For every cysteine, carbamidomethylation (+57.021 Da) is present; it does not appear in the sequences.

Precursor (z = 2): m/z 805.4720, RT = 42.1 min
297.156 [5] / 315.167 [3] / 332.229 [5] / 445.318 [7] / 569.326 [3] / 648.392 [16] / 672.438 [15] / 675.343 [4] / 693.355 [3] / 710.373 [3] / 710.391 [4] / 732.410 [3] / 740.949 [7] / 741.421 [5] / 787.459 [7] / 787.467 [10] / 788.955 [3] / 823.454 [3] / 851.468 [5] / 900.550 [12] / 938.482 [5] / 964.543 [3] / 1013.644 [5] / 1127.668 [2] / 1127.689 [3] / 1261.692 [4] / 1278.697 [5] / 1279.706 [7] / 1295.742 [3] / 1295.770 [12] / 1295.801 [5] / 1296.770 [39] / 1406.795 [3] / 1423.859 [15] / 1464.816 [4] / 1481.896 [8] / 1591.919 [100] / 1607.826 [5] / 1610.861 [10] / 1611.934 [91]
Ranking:
1) EGKPANIIDNILKGK, probability 99%
PTMs: none
Precursor mass error: +5.9 ppm
Backbone bonds with an ion: 12 of 14
Protein: Elongation factor Ts (tsf, A0A3M7L7Q4)
Location: 215-229
Measured neutral mass: 1608.929 Da
Ions assigned: y(3) 332.229, y(4) 445.318, y(6) 672.438, y(7) 787.467, y(8) 900.550, y(9) 1013.644, y(10) 1127.668, y(12) 1295.770, y(12)²⁺ 648.392, y(13) 1423.859, y(14)²⁺ 740.949, b(3) 315.167, b(7) 710.391, b(8) 823.454, b(9) 938.482, b(12) 1278.697, b(13) 1406.795, b(14)²⁺ 732.410, b(3)-H2O 297.156, b(7)-NH3 693.355, b(12)-NH3 1261.692, b(12) isotope 1279.706

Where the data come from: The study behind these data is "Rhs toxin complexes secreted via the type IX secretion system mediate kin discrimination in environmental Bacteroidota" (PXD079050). The sample material stems from Chryseobacterium nematophagum. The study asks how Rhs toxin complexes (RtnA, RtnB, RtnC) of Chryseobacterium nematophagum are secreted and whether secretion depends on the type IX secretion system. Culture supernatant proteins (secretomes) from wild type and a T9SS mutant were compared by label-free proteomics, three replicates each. Recorded for this sample: material: culture supernatant (secreted proteins); time: overnight culture; extract: TCA precipitation. Protein cleavage by trypsin. For these measurements the instrument was timsTOF HT.